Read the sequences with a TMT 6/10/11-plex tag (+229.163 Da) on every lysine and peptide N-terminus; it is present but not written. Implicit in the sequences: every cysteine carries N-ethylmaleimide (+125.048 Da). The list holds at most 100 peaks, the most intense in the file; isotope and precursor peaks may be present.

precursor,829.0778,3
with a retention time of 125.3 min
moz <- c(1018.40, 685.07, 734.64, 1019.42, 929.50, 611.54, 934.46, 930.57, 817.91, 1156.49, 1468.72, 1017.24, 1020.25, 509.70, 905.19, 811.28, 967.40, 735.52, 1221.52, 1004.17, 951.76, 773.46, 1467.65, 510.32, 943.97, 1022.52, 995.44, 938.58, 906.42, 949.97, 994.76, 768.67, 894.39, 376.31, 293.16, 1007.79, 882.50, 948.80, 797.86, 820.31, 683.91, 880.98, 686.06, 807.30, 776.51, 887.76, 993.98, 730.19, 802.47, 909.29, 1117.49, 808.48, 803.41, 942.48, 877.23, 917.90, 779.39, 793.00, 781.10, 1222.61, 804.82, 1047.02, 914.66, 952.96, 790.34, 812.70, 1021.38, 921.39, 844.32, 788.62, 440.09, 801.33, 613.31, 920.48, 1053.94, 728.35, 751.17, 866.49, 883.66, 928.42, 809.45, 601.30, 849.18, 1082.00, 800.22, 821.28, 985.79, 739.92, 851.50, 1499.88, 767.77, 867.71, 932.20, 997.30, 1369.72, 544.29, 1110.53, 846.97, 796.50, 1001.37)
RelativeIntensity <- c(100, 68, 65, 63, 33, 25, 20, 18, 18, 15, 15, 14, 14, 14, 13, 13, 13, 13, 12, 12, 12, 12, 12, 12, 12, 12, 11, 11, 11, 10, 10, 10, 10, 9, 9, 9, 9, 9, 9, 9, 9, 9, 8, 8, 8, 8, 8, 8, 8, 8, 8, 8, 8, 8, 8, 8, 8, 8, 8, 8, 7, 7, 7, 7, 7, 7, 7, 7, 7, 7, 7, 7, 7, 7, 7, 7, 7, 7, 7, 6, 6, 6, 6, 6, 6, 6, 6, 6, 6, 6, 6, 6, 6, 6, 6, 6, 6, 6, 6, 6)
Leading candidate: FCPAGVYEFVPLEQGDGFR (good)
Modifications: only the fixed ones; Formula: C113[13C]4H166N25[15N]O32S; Calculated monoisotopic mass: 2484.1987 Da; Bond coverage: 8 of 18; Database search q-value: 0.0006; Source protein: Electron transfer flavoprotein-ubiquinone oxidoreductase, mitochondrial (Etfdh, Q921G7); Location: 559-577; Precursor neutral mass: 2484.212 Da
Assignments:
509.70,y9²⁺
685.07,b9²⁺
734.64,b10²⁺
773.46,b4
790.34,y7-H2O
921.39,y8
929.50,b6
930.57,b6 M+1
1018.40,y9
1019.42,y9 M+1
1053.94,b16²⁺
1117.49,y10
1156.49,b18²⁺
1221.52,b8
1222.61,b8 M+1
1467.65,b10

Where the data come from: Biological source: Mus musculus. Protease used: trypsin. Acquired on LTQ Orbitrap Velos with CID. Fragment m/z values are accurate only to about 0.5.